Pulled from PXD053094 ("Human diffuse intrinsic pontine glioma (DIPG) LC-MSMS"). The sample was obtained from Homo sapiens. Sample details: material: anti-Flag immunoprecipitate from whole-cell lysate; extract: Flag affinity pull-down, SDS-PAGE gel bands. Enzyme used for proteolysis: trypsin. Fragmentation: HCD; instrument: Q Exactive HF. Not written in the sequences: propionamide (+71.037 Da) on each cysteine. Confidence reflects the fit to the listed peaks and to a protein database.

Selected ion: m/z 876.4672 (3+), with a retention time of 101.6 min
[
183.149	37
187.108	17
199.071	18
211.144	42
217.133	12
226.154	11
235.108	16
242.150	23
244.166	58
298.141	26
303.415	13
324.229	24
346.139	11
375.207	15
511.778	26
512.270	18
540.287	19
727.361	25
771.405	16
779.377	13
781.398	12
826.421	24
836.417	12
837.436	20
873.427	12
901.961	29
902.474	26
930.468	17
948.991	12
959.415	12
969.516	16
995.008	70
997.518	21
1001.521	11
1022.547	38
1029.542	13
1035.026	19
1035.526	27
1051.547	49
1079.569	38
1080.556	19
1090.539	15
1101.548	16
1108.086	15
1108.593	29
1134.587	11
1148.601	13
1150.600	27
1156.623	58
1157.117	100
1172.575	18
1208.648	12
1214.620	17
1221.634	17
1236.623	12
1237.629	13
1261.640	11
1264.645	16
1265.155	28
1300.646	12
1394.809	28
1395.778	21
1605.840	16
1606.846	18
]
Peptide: VSEPLLWELFLQAGPVVNTHMPK + a sodium ion in place of a proton (+21.982 Da) (site open) (0.90)
Source protein: Splicing factor 3B subunit 4 (SF3B4, Q15427) | Residues: 24-46 | Organism: Homo sapiens | Neutral mass: 2626.380 Da
Ion assignments: {"183.149": "internal-PL-28", "187.108": "b2", "211.144": "internal-PL", "226.154": "y2-18", "242.150": "internal-LQ", "244.166": "y2", "298.141": "b3-18", "324.229": "internal-PLL", "375.207": "y3", "511.778": "y9^2", "512.270": "y4", "540.287": "y10^2", "727.361": "y6", "826.421": "y7", "901.961": "y16^2", "995.008": "y17^2", "1022.547": "y9", "1051.547": "y18^2", "1079.569": "y10", "1108.086": "y19^2", "1108.593": "y19^2+i", "1150.600": "y11", "1156.623": "y20^2", "1157.117": "y20^2+i", "1236.623": "b10", "1237.629": "b10+i", "1261.640": "y12-17", "1264.645": "y22^2", "1265.155": "y22^2+i", "1605.840": "b14", "1606.846": "b14+i"}